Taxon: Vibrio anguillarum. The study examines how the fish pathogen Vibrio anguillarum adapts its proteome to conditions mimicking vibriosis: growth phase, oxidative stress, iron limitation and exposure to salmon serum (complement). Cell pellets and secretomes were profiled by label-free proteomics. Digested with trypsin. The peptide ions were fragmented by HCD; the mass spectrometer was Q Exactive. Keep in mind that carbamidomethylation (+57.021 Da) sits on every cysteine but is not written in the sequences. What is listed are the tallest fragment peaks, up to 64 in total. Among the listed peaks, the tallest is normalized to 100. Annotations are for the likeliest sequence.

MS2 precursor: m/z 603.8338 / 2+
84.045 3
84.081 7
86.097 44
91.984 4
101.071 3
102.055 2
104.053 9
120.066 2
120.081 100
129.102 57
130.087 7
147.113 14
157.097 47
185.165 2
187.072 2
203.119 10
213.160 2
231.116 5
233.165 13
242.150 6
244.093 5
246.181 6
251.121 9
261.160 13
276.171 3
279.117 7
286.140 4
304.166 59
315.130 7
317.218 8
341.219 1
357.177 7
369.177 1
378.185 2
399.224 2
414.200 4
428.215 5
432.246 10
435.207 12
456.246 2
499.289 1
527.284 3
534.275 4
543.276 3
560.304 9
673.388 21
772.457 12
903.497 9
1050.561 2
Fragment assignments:
| m/z | ion |
|---|---|
| 120.081 | immonium F |
| 304.166 | b2 |
| 129.102 | a1 |
| 157.097 | b1 |
| 86.097 | immonium L/I |
| 673.388 | y6 |
| 147.113 | y1 |
| 772.457 | y7 |
| 435.207 | b3 |
| 203.119 | MV-CO internal |
| 432.246 | y4 |
| 104.053 | immonium M |
| 560.304 | y5 |
| 903.497 | y8 |
| 251.121 | FM-CO internal |
| 317.218 | y3 |
| 357.177 | IQD internal |
| 279.117 | FM internal |
| 84.081 | immonium K-NH3 |
| 315.130 | QDA internal |
| 130.087 | y1-NH3 |
| 246.181 | y2 |
| 242.150 | IQ internal |
| 231.116 | MV internal |
| 244.093 | QD internal |
| 428.215 | IQDA internal |
| 286.140 | DAV internal |
| 414.200 | QDAV internal |
| 534.275 | b4 |
| 543.276 | y5-NH3 |
| 101.071 | immonium Q |
| 276.171 | a2 |
| 84.045 | immonium Q-NH3 |
| 185.165 | VI-CO internal |
| 1050.561 | y9 |
| 187.072 | DA internal |
| 378.185 | FMV internal |
| 213.160 | VI internal |
| 456.246 | VIQD internal |
| 341.219 | VIQ internal |
Top candidate: [Carbamyl]-LFMVIQDAVK
Conf.: 90%
PTMs: carbamylation on the N-terminus
Elemental formula: C55H91N13O15S
Theoretical neutral mass: 1205.6478 Da
Error: +4.3 ppm
Explained intensity: 93%
Protein: Chaperone protein skp (DYL72_03955, A0A191W5R4)
Location: 125-134
Organism: Vibrio anguillarum
Neutral mass: 1205.653 Da